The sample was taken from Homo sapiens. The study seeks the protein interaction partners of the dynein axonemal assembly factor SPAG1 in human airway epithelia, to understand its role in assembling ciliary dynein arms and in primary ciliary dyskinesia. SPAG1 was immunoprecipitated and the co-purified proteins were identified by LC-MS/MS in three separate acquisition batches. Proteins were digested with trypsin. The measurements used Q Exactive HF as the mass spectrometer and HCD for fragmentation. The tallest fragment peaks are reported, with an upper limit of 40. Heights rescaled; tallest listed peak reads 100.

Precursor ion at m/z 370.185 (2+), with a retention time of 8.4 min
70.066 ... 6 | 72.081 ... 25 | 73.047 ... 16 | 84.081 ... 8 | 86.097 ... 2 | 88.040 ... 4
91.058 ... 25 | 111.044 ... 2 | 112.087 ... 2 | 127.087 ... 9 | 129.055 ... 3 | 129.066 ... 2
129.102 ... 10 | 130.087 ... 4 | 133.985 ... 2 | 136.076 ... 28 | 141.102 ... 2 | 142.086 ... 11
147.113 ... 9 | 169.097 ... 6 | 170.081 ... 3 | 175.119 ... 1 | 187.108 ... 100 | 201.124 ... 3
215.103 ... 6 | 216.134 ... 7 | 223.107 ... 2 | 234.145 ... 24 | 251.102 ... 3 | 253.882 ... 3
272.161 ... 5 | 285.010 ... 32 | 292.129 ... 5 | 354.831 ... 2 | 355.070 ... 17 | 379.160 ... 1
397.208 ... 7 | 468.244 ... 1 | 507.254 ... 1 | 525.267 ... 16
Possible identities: {"DVGAYSK": "99%"}
Mods: none | Theoretical neutral mass: 738.3548 Da | Share of listed intensity explained: 64% | Cleavages seen: 5 of 6 | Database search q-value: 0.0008 | From protein: Plectin (PLEC, Q15149) | Taxon: Homo sapiens | Measured neutral mass: 738.355 Da
Peak annotations: 72.08 -> imm(V); 84.08 -> imm(K-NH3); 88.04 -> a1; 129.07 -> GA internal; 129.10 -> y1-H2O; 130.09 -> y1-NH3; 136.08 -> imm(Y); 147.11 -> y1; 187.11 -> a2; 215.10 -> b2; 216.13 -> y2-H2O; 223.11 -> YS-CO internal; 234.15 -> y2; 251.10 -> YS internal; 292.13 -> GAY internal; 379.16 -> GAYS internal; 397.21 -> y3; 468.24 -> y4; 507.25 -> y5-H2O; 525.27 -> y5